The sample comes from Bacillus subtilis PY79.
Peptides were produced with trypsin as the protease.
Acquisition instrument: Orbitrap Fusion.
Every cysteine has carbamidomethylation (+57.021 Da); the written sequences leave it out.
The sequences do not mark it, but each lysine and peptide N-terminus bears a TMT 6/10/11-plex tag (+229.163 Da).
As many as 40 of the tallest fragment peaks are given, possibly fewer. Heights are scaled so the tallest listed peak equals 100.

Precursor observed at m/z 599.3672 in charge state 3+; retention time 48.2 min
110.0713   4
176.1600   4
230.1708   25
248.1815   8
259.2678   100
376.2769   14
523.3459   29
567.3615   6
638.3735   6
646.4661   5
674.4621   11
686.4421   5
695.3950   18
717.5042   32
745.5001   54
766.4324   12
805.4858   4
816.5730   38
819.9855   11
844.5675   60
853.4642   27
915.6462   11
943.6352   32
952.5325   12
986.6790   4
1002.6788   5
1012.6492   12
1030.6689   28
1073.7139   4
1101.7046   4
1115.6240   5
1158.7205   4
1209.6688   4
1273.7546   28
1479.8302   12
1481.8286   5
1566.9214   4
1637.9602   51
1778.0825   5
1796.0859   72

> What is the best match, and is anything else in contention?
1. KSAVVSAGDFK 0.99

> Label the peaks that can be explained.
376.2769 y1; 523.3459 y2; 638.3735 y3; 695.3950 y4; 766.4324 y5; 853.4642 y6; 952.5325 y7; 1209.6688 y10; 674.4621 b2; 745.5001 b3; 844.5675 b4; 943.6352 b5; 1030.6689 b6; 1101.7046 b7; 1158.7205 b8; 1273.7546 b9; 1012.6492 b6-H2O; 646.4661 a2; 717.5042 a3; 816.5730 a4; 915.6462 a5; 1002.6788 a6; 1073.7139 a7; 1796.0859 prec; 230.1708 tag ion

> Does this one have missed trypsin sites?
The enzyme failed to cut after K1, giving a count of 1.

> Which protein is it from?
Large ribosomal subunit protein bL35 (rpmI, P55874), residues 46 to 56.

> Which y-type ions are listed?
y1, y2, y3, y4, y5, y6, y7 and y10.